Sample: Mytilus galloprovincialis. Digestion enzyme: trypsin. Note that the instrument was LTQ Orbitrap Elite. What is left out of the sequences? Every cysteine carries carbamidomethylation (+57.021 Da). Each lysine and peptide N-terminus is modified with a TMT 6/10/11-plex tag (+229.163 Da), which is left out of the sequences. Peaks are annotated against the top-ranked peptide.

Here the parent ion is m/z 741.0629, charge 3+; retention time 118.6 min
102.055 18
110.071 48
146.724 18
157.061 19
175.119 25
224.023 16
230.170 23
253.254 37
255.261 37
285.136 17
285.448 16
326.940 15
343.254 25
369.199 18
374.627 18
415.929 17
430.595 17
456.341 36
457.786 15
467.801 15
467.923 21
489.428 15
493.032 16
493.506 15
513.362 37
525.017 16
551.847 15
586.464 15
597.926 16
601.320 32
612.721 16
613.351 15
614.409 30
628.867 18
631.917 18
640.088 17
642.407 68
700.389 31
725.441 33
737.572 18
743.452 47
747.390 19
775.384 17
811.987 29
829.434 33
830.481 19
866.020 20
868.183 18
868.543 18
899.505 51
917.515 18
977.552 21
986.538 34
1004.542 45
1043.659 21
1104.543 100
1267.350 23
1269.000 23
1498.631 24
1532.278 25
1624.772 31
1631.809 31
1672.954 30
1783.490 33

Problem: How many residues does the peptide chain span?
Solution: It has 19 residues.

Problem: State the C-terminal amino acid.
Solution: R (arginine).

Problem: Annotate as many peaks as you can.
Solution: 175.119 (y1 +R); 601.320 (y5); 700.389 (y6 +V); 829.434 (y7 +E); 1104.543 (y10 +SST); 343.254 (b1 +L); 456.341 (b2 +L); 513.362 (b3 +G); 642.407 (b4 +E); 743.452 (b5 +T); 830.481 (b6 +S); 917.515 (b7 +S); 1004.542 (b8 +S); 725.441 (b5-H2O); 899.505 (b7-H2O); 986.538 (b8-H2O); 614.409 (a4); 285.136 (internal FH); 102.055 (Imm-E); 110.071 (Imm-H); 230.170 (tag ion)

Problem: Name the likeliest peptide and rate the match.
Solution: LLGETSSSISSTEVAFHAR
Reliability: firm
Next best: nothing close

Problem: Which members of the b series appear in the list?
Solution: b1, b2, b3, b4, b5, b6, b7 and b8.

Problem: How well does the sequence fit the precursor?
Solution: +3.6 ppm, based on a calculated m/z of 741.0602.

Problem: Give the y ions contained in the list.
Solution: y1, y5, y6, y7 and y10.